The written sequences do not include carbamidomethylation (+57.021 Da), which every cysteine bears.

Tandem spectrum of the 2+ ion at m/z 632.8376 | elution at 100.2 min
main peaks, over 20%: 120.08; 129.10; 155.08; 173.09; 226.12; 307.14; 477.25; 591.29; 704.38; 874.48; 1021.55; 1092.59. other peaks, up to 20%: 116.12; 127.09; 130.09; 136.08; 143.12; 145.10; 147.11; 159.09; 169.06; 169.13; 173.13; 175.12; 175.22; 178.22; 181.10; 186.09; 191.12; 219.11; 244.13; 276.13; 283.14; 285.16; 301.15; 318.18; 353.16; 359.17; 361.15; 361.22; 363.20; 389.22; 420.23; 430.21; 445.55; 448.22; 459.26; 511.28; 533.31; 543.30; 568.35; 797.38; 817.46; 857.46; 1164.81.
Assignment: ATAFGILNGLCK 99%
Chemical formula: C56H93N15O16S | Calculated monoisotopic mass: 1263.6645 Da | Explained intensity: 82% | Bond coverage: 10 of 11 | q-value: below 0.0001 | Organism: Homo sapiens | Neutral mass: 1263.661 Da | Order taken from the database: A1-T2
Annotation:
  147.11 y1
  307.14 y2
  420.23 y3
  477.25 y4
  591.29 y5
  704.38 y6
  817.46 y7
  874.48 y8
  1021.55 y9
  511.28 y9²⁺
  1092.59 y10
  173.09 b2
  244.13 b3
  448.22 b5
  129.10 y1-H2O
  130.09 y1-NH3
  857.46 y8-NH3
  155.08 b2-H2O
  226.12 b3-H2O
  430.21 b5-H2O
  145.10 a2
  191.12 internal AF-CO
  219.11 internal AF
  276.13 internal AFG
  285.16 internal LNG
  318.18 internal FGI
  389.22 internal AFGI
  120.08 F immonium

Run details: Derived from Homo sapiens. Experimental condition: material: retinal pigment epithelium, organelle-enriched fraction; clinical group: early AMD (Minnesota Grading System stage 2). Proteins were proteolysed with trypsin. Acquired on Orbitrap Fusion Lumos.